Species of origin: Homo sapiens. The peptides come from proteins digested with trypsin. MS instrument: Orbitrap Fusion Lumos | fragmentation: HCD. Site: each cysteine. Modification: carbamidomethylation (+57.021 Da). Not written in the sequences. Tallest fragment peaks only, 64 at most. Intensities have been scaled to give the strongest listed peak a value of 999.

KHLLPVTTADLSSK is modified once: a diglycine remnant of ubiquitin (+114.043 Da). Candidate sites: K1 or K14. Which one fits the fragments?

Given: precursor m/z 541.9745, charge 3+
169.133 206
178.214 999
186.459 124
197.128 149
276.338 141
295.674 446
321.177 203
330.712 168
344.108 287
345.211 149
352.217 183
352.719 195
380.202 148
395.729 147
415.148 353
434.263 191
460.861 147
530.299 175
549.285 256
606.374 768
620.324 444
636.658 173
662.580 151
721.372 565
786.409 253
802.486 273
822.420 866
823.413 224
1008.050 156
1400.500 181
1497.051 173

The site of modification is K1; the peptide is K[+114.0429]HLLPVTTADLSSK. Modification at K1 explains b4 at 606.374, y7 at 721.372 and y8 at 822.420; modification at K14 does not.

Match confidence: confident
Annotated peaks:
* 822.42 = y8
* 606.37 = b4
* 721.37 = y7
* 620.32 = y6
* 802.49 = b6
* 549.29 = y5
* 169.13 = internal-PV-CO
* 321.18 = y3
* 434.26 = y4
* 352.22 = b5 2+
* 197.13 = internal-PV
* 380.20 = b2